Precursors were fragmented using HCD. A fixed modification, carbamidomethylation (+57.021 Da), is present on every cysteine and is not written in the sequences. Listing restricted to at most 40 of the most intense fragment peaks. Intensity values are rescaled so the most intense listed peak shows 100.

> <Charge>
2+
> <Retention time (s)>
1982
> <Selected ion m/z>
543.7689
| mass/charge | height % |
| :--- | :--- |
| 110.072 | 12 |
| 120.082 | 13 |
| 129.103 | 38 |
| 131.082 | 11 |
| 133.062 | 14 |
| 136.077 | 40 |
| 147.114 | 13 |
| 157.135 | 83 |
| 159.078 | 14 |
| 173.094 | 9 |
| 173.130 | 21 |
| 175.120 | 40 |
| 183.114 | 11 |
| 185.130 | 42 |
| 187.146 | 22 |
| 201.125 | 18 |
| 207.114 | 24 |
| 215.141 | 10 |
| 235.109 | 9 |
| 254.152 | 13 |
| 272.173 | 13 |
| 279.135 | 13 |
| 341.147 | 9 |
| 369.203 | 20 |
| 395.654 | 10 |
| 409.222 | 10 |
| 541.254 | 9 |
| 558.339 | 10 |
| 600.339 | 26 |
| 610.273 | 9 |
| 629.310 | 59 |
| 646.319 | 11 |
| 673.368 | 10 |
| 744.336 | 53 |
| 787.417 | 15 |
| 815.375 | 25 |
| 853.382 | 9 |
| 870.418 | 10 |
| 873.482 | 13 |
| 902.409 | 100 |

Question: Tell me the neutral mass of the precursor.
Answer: Computed: 1085.523 Da. Method: (m/z − 1.00728) × 2.

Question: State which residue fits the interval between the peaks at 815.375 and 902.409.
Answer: The spacing comes out at 87.034. That corresponds to serine (S), residue mass 87.032.

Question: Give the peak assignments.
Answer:
- internal SA-28, 131.082
- imm(Y), 136.077
- a2, 157.135
- internal SA, 159.078
- internal LS-28, 173.130
- y1, 175.120
- internal LS-18, 183.114
- b2, 185.130
- internal LS, 201.125
- internal YA-28, 207.114
- internal YA, 235.109
- b3-18, 254.152
- y3, 409.222
- y5, 629.310
- y6, 744.336
- y7, 815.375
- y8, 902.409

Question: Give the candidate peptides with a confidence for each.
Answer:
* ALSADGYYAR: secure

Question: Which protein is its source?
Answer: Procollagen-lysine,2-oxoglutarate 5-dioxygenase 1 (PLOD1, Q02809), residues 421 to 430.

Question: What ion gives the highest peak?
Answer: The signal at m/z 902.409 is annotated y8: the last 8 residues (SADGYYAR), charge 1+.